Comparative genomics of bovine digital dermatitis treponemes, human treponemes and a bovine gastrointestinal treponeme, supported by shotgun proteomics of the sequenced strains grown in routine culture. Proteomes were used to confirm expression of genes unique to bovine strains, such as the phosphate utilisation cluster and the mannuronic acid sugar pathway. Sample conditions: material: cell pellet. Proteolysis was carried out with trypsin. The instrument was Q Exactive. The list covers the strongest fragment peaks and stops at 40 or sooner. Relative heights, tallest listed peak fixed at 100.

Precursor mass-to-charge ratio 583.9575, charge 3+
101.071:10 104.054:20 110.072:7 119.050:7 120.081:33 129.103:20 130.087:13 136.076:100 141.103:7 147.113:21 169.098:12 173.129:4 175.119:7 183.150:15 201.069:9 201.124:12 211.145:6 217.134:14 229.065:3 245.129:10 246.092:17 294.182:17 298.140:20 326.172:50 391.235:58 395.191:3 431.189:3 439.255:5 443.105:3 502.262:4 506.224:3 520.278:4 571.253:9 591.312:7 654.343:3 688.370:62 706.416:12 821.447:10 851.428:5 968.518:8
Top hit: MNPLDLSQYPAEPFK (very strong)
PTMs: none
Calculated mass: 1748.8444 Da
Mass error: +3.6 ppm
Bonds covered: 9 of 14
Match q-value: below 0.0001
Protein: Tyrosine phenol-lyase (tpl, A0A0B7GY79)
Location: 1-15
Measured neutral mass: 1748.851 Da
Order not fixed by the main ion series: M1-N2, P3-D5, L6-Q8
Labelled peaks:
| m/z | ion |
|---|---|
| 101.071 | immonium Q |
| 104.054 | immonium M |
| 120.081 | immonium F |
| 129.103 | y1-H2O |
| 130.087 | y1-NH3 |
| 136.076 | immonium Y |
| 141.103 | int(PA-CO) |
| 147.113 | y1 |
| 169.098 | int(PA) |
| 173.129 | int(LS-CO) |
| 183.150 | int(PL-CO) |
| 201.124 | int(LS) |
| 211.145 | int(PL) |
| 217.134 | int(PF-CO) |
| 229.065 | b2-NH3 |
| 245.129 | int(PF) |
| 246.092 | b2 |
| 294.182 | y2 |
| 298.140 | int(PAE) |
| 326.172 | int(PLD) |
| 391.235 | y3 |
| 395.191 | int(PAEP) |
| 439.255 | int(PLDL) |
| 502.262 | y4-H2O |
| 520.278 | y4 |
| 571.253 | b5 |
| 591.312 | y5 |
| 654.343 | int(PLDLSQ) |
| 688.370 | y6 |
| 851.428 | y7 |